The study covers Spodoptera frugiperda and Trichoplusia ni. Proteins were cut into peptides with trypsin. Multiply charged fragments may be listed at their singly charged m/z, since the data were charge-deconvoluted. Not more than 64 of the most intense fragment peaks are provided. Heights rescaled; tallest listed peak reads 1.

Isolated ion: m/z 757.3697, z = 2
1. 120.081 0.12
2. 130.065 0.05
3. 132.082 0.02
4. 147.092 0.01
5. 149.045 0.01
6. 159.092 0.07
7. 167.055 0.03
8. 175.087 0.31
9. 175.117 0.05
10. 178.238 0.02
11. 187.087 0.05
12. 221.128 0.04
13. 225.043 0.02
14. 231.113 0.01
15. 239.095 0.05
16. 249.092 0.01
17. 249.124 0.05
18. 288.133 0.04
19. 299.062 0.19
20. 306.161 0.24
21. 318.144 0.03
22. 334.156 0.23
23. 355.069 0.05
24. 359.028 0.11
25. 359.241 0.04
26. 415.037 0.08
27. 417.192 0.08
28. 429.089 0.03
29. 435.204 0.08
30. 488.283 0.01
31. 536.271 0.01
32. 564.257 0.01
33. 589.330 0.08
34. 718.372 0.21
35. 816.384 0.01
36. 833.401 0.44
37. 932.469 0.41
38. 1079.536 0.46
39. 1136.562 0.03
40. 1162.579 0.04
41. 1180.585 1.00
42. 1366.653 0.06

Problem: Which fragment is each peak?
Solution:
175.117 → y1
359.241 → y3
488.283 → y4
589.330 → y5
718.372 → y6
833.401 → y7
932.469 → y8
1079.536 → y9
1180.585 → y10
1366.653 → y11
334.156 → b2
435.204 → b3
1162.579 → y10-H2O
417.192 → b3-H2O
564.257 → b4-H2O
306.161 → a2
221.128 → int. TF-CO
231.113 → int. TF-H2O
249.124 → int. TF
288.133 → int. WT
120.081 → imm. F
159.092 → imm. W

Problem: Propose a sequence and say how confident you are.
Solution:
#1 FWTFVDETELAR, probability 99%